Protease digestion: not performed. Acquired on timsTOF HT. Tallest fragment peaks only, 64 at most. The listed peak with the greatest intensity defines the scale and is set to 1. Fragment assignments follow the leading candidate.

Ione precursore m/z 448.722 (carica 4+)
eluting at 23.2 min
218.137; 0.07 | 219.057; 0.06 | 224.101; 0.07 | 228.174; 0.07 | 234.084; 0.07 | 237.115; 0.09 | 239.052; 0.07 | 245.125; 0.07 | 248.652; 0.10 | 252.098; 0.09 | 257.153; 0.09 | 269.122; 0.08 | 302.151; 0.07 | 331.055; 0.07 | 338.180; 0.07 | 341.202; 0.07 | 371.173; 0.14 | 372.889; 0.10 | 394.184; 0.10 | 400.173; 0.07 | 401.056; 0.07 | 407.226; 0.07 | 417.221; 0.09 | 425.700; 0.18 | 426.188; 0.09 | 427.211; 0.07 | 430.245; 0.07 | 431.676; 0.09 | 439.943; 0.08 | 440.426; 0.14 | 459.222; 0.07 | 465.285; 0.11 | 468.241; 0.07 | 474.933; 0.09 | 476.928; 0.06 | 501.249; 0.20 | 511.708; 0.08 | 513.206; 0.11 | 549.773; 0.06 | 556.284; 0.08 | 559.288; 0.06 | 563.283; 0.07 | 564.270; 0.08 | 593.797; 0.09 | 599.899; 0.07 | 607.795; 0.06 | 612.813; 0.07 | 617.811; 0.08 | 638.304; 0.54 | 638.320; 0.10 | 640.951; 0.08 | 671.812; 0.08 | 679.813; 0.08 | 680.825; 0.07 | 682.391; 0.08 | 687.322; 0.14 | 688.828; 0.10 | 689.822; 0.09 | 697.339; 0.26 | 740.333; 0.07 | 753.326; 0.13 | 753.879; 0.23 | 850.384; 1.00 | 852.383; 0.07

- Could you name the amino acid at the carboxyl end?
  Tyrosine [Y].

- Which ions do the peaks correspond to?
  269.12	int. NGP
302.15	int. GPF
338.18	y2
425.70	y6²⁺
427.21	y10³⁺
430.25	int. GPFK
501.25	y3
513.21	int. PDHY
563.28	y8²⁺
638.30	y4
688.83	y11-NH3²⁺
697.34	y11²⁺
753.33	y5
753.88	y12²⁺
850.38	y6

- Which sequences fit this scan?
  GMPINGPFKPDHYRY
P(correct): 0.99

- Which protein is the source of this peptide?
  Adenosylhomocysteinase (Ahcy, P50247), residues 418 to 432; the same sequence is also encoded elsewhere (other genes: 2).

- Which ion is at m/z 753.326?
  m/z 753.326 corresponds to y5, i.e. the last 5 residues (DHYRY), charge 1+.

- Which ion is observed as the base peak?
  Peak m/z 850.384 -> y6: the last 6 residues (PDHYRY), charge 1+.

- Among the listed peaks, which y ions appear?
  y2, y3, y4, y5, y6, y8, y10, y11 and y12.